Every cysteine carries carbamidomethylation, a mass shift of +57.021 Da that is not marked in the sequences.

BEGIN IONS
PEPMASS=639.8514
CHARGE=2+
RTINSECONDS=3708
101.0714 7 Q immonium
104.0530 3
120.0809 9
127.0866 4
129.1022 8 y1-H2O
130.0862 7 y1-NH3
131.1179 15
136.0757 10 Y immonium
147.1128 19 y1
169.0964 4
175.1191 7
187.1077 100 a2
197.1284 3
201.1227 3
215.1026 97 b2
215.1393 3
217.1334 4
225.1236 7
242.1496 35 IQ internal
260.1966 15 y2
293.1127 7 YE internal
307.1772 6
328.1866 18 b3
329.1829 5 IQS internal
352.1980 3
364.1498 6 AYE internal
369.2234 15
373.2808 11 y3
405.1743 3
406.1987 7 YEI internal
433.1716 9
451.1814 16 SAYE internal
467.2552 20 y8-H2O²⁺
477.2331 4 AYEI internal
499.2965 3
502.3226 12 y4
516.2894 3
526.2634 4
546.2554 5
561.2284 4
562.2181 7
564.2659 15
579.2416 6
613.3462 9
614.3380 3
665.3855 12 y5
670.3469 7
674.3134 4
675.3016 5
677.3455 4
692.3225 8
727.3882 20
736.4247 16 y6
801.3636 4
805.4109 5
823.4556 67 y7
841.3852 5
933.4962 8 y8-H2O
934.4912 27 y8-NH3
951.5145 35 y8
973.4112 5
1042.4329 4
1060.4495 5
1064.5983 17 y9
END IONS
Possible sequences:
- DVIQSAYEIIK 0.99
Modifications: none
Mass error: +1.2 ppm
Explained intensity: 71%
Bonds covered: 9 of 10
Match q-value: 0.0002
Precursor neutral mass: 1277.688 Da

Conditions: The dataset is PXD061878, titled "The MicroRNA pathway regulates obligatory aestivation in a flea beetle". Sampled organism(s): Psylliodes chrysocephalus. Conditions of this sample: material: whole body, adult females (pool of 4). Proteins were proteolysed with trypsin. Tandem mass spectra were obtained on Q Exactive by means of HCD fragmentation.